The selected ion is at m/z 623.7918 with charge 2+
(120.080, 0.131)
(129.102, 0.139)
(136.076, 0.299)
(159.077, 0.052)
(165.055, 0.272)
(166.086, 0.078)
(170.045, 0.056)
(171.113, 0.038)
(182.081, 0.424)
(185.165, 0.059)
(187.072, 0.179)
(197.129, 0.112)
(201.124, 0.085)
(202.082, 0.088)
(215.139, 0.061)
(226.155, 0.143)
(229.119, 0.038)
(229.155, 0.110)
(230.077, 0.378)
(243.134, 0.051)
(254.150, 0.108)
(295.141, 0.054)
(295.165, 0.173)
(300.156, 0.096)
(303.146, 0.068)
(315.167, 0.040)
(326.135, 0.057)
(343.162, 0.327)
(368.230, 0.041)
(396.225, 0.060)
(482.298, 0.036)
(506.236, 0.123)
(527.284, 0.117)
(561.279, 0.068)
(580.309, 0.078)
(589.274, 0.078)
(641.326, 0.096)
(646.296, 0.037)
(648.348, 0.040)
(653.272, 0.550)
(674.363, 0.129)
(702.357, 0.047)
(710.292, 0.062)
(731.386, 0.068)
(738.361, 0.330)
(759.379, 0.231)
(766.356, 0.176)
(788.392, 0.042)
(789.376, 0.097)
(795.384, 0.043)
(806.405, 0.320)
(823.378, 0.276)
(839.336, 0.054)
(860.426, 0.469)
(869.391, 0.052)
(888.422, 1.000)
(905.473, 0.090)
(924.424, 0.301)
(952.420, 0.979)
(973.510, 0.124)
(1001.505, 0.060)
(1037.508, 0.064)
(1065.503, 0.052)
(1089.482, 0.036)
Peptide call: YRDAM(ox)IGEIY [99%]
Modified residues: oxidation on M5; Elemental formula: C55H83N13O18S; Calculated mass: 1245.5700 Da; Mass error: -0.7 ppm; Matched intensity: 53%; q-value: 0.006; Observed mass: 1245.569 Da; Residues whose order the peaks leave open: Y1-A4
Matched peaks: immonium Y at 136.076; y1 at 182.081; y2 at 295.165; internal-IGE at 300.156; b2-NH3 at 303.146; b4 at 506.236; b5-CH4SO at 589.274; b5 at 653.272; b6-CH4SO at 702.357; a6 at 738.361; b7-CH4SO at 759.379; b6 at 766.356; a7 at 795.384; b7 at 823.378; b8-CH4SO at 888.422; a8 at 924.424; b8 at 952.420; b9-CH4SO at 1001.505; a9 at 1037.508; b9 at 1065.503

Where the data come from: The sample originates from Caenorhabditis elegans. Sample details: strain: syp-4::ha(ie29); gfp::cosa-1(meIs8); genotype: HA-tagged SYP-4, GFP-tagged COSA-1; material: meiotic nuclei from germline; time: young adult (48 hours after L1); medium: peptone-enriched nematode growth medium with E. coli OP50; treatment: bait: anti-HA antibody (SYP-4::HA); extract: anti-HA immunoprecipitation, in-gel digestion. The sample was digested using chymotrypsin.